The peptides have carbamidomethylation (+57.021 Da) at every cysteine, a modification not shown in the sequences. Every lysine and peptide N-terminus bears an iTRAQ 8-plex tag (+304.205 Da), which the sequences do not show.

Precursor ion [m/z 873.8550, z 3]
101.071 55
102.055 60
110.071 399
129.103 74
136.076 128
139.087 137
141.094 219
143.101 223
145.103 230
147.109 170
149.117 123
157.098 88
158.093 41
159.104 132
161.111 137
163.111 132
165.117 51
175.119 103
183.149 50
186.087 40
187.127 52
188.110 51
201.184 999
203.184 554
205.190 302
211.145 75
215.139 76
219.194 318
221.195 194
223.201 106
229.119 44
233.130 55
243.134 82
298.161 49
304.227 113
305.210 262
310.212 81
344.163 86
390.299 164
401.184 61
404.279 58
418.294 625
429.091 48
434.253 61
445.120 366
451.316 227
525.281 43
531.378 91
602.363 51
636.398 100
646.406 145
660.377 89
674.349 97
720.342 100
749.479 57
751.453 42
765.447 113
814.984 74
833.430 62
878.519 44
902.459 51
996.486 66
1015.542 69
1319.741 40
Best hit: IIDTSLTRDPLVIELGQK, probability 99%
Calculated monoisotopic mass: 2618.5468 Da; Matched intensity: 25%; Bonds covered: 10 of 17; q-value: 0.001; Precursor neutral mass: 2618.543 Da; Order not fixed by the main ion series: T4-D9, P10-L11, G16-Q17
Explained peaks:
418.294	b1
305.210	whole tag
451.316	y1
390.299	a1
646.406	b3
765.447	b11^2
636.398	y3
531.378	b2
660.377	b9^2
310.212	internal PLV
814.984	b12^2
102.055	E immonium
749.479	y4
101.071	Q immonium
878.519	y5
1319.741	b9

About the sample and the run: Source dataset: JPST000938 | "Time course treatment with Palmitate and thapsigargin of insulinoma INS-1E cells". The sample comes from Rattus rattus. Proteins were subjected to digestion with trypsin. Fragment spectra were generated by HCD and measured on LTQ Orbitrap Velos.